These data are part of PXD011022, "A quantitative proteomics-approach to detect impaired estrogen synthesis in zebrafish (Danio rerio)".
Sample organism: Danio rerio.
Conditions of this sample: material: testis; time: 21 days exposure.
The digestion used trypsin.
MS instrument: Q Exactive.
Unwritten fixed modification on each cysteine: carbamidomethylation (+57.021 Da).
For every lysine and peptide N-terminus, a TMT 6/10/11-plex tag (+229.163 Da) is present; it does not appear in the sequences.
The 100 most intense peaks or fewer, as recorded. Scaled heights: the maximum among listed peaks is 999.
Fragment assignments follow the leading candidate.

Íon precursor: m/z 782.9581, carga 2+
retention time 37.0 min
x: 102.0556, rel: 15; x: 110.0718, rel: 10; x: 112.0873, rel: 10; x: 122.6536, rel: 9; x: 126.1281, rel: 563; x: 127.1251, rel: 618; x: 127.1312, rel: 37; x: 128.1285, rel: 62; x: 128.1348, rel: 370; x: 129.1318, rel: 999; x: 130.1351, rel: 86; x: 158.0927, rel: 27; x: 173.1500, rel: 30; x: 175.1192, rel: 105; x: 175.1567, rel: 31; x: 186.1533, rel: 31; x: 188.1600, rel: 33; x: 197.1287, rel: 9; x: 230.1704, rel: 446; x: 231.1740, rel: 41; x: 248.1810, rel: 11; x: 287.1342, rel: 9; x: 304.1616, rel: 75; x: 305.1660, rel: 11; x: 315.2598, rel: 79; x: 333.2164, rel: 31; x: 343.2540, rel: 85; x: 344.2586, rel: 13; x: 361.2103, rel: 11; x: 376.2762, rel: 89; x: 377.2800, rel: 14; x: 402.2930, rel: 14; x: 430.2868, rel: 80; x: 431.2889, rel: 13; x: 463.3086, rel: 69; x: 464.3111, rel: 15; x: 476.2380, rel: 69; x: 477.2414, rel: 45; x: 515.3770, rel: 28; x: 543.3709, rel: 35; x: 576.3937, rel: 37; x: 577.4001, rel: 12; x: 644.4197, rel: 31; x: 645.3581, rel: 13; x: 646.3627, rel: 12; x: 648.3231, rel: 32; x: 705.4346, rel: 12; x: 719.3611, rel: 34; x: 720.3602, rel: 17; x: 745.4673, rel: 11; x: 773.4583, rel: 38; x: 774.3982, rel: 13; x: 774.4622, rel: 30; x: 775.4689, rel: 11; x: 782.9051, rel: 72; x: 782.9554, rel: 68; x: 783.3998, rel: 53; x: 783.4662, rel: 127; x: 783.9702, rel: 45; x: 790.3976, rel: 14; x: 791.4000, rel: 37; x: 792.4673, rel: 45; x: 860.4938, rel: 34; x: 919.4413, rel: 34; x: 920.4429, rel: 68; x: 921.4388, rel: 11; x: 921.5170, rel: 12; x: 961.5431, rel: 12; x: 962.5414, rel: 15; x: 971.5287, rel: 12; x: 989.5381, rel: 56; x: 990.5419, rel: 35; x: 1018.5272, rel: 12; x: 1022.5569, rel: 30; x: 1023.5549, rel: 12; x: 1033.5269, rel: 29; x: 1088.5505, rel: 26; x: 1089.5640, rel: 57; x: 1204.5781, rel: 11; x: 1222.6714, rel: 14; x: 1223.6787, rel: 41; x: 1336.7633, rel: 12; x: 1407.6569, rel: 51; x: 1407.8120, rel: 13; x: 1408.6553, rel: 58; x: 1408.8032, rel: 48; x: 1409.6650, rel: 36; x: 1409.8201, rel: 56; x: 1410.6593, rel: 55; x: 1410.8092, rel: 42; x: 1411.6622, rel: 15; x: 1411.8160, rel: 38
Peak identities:
102.0556	imm(E)
126.1281	tag reporter
127.1251	tag reporter
127.1312	tag reporter
128.1285	tag reporter
128.1348	tag reporter
129.1318	tag reporter
130.1351	tag reporter
230.1704	cleaved tag
231.1740	cleaved tag isotope
315.2598	a1
343.2540	b1
344.2586	b1 isotope
376.2762	y1
377.2800	y1 isotope
402.2930	a2
430.2868	b2
431.2889	b2 isotope
463.3086	y2
464.3111	y2 isotope
515.3770	a3
543.3709	b3
576.3937	y3
577.4001	y3 isotope
644.4197	b4
705.4346	y4
745.4673	a5
773.4583	b5
774.4622	b5 isotope
775.4689	b5 2nd isotope
792.4673	y5
860.4938	b6
921.5170	y6
961.5431	a7
971.5287	b7-H2O
989.5381	b7
990.5419	b7 isotope
1022.5569	y7
1023.5549	y7 isotope
1222.6714	y9
Suggested sequence: LSLTESEISK, 99%
Molecular formula: C63[13C]8H123N13[15N]2O23
Intensity explained: 70%
Backbone bonds with an ion: 9 of 9
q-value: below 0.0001
Protein match: Core histone macro-H2A.2 isoform X1 (macroh2a2, A0AC58H129)
Organism: Danio rerio
Observed mass: 1563.902 Da
Residues whose order the peaks leave open: none
Probably co-isolated: MDATAAELVEER/2 at m/z 782.39, with y1 175.1192, y2 304.1616, b2 476.2380, y5 645.3581, b4 648.3231, b5 719.3611, y6 774.3982, b6 790.3976, b7 919.4413